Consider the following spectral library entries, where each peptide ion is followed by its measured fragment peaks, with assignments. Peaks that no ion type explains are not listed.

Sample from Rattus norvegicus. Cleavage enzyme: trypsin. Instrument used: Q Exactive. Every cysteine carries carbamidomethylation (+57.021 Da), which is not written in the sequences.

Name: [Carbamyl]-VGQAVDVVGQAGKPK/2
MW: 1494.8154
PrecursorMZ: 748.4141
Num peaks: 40
115.09 237 a1
129.10 185 y1-H2O
130.09 73 y1-NH3
143.08 390 b1
147.11 87 y1
157.10 35 int. VG
171.11 28 int. AV
186.09 249 int. GQ
200.10 141 b2
215.10 30 int. VD
226.15 39 y2-H2O
244.16 369 y2
257.12 406 int. GQA
285.16 249 int. VGQ
311.13 119 b3-NH3
314.17 37 int. VDV
328.16 398 b3
356.19 228 int. GQAV
372.26 47 y3
382.17 116 b4-NH3
385.21 81 int. AVDV
399.20 707 b4
429.28 124 y4
498.27 140 b5
500.32 92 y5
549.32 60 y11²⁺
613.29 106 b6
628.38 18 y6
668.86 29 y14-NH3²⁺
685.40 514 y7
695.34 22 b7-NH3
712.35 37 b7
784.47 521 y8
811.43 21 b8
883.53 250 y9
998.56 999 y10
1097.63 593 y11
1168.67 659 y12
1278.70 110 y13-H2O
1353.75 522 y14
Confidence: very likely, 85%